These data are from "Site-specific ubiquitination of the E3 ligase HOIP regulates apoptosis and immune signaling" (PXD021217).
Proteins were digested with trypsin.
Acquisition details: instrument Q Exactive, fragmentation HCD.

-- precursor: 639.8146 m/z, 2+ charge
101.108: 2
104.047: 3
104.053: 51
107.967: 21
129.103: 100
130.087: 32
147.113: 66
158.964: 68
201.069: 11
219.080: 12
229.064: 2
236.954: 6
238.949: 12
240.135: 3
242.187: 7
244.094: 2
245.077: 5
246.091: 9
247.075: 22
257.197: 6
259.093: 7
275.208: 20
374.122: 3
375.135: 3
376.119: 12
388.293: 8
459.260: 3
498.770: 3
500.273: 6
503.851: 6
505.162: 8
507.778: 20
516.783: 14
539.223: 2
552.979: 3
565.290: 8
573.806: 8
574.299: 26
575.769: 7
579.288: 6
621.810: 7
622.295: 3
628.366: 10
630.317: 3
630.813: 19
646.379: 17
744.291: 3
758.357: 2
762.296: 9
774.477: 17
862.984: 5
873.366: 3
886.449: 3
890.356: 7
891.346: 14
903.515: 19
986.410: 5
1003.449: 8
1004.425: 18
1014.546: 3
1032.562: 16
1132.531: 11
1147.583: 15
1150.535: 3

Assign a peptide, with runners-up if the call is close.
MN[Deamidated]EEKEELKK - 99%

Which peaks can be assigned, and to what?
129.103 = y1-H2O, 147.113 = y1, 104.053 = immonium M, 130.087 = y1-NH3, 574.299 = y9^2, 247.075 = b2, 275.208 = y2, 507.778 = y8-H2O^2, 630.813 = p-H2O^2, 903.515 = y7, 1004.425 = b8, 646.379 = y5, 774.477 = y6, 1032.562 = y8, 1147.583 = y9, 891.346 = b7, 516.783 = y8^2, 219.080 = a2, 376.119 = b3, 1132.531 = b9, 628.366 = y5-H2O, 762.296 = b6, 565.290 = y9-H2O^2, 505.162 = b4, 388.293 = y3, 242.187 = internal-LK, 259.093 = internal-EE, 500.273 = internal-KEEL, 257.197 = y2-H2O, 986.410 = b8-H2O, 245.077 = internal-N[Deamidated]E, 744.291 = b6-H2O, 374.122 = internal-N[Deamidated]EE, 1014.546 = y8-H2O, 101.108 = immonium K, 229.064 = b2-H2O

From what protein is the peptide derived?
TNFAIP3-interacting protein 1 (TNIP1, Q15025), residues 483 to 492.